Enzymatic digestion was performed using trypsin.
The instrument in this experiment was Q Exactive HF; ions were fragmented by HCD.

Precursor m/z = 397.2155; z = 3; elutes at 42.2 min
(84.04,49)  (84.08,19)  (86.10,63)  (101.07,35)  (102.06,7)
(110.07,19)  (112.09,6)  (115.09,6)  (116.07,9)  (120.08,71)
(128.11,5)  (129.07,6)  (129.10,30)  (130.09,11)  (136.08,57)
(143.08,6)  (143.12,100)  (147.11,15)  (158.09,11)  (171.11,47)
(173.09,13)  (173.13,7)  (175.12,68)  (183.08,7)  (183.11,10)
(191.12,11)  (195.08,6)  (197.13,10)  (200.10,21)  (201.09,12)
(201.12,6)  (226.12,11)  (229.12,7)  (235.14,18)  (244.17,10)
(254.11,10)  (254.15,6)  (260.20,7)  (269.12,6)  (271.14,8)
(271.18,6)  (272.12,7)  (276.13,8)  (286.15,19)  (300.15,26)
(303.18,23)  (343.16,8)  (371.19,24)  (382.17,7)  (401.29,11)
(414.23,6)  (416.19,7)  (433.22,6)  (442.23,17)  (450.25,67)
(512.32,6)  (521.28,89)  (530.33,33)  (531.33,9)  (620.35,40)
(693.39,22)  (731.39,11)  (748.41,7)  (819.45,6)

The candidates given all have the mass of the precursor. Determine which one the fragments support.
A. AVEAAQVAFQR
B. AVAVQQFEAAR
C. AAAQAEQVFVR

A, AVEAAQVAFQR. Matched b and y ions: 11 for A, 2 for B and 2 for C.

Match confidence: firm, 99%
Fragment assignments: 143.12 -> a2 | 521.28 -> y4 | 120.08 -> F immonium | 175.12 -> y1 | 450.25 -> y3 | 84.04 -> E-H2O immonium | 171.11 -> b2 | 620.35 -> y5 | 101.07 -> Q immonium | 300.15 -> b3 | 371.19 -> b4 | 303.18 -> y2 | 200.10 -> int(AQ) | 286.15 -> y2-NH3 | 442.23 -> b5 | 173.09 -> int(EA-CO) | 201.09 -> int(EA) | 731.39 -> y6-NH3 | 158.09 -> y1-NH3 | 254.11 -> int(EAA-H2O) | 271.14 -> int(AAQ) | 276.13 -> int(FQ) | 272.12 -> int(EAA) | 229.12 -> int(VE) | 183.08 -> int(EA-H2O) | 102.06 -> E immonium | 748.41 -> y6 | 112.09 -> R-NH3 immonium | 115.09 -> int(AA-CO) | 414.23 -> a5 | 143.08 -> int(AA) | 433.22 -> y3-NH3 | 819.45 -> y7 | 201.12 -> int(VE-CO)